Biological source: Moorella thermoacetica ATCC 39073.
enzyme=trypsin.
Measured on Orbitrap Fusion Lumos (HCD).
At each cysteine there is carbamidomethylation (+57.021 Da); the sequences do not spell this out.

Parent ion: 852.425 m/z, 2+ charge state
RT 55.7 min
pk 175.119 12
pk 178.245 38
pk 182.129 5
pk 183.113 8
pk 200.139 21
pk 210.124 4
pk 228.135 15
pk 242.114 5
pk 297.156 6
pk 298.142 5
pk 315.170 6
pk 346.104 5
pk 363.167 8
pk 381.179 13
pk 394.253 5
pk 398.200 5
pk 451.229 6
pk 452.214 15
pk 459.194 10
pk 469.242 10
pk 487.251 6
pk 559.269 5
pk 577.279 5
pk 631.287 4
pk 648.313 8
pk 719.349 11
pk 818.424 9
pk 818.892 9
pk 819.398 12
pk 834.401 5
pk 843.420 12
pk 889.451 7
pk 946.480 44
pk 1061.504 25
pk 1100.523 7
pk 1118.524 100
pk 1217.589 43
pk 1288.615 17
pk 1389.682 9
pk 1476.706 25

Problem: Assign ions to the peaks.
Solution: 1118.524 y12 | 946.480 y10 | 1217.589 y13 | 1476.706 y16 | 1061.504 y11 | 200.139 a2 | 1288.615 y14 | 228.135 b2 | 175.119 y1 | 843.420 prec-H2O 2+ | 719.349 y7 | 469.242 b5-H2O | 1389.682 y15 | 818.424 y8 | 648.313 y6 | 1100.523 y12-H2O | 889.451 y9 | 487.251 b5 | 315.170 b3 | 297.156 b3-H2O | 577.279 y5 | 559.269 y5-H2O | 398.200 b4-H2O | 298.142 b3-NH3 | 631.287 y6-NH3 | 210.124 b2-H2O

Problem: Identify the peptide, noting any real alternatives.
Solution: QVSTAVGDGAVAAMAAER (very high, 99%)

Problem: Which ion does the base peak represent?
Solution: The peak at m/z 1118.524 is the ion y12, which here means the last 12 residues (GDGAVAAMAAER), charge 1+.

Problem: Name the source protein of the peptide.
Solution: Thioredoxin reductase (Moth_2420, Q2RFT7), residues 282 to 299; it is shared, with other genes numbering 1.

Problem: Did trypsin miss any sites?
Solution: Zero.

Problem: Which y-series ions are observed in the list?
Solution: y1, y5, y6, y7, y8, y9, y10, y11, y12, y13, y14, y15 and y16.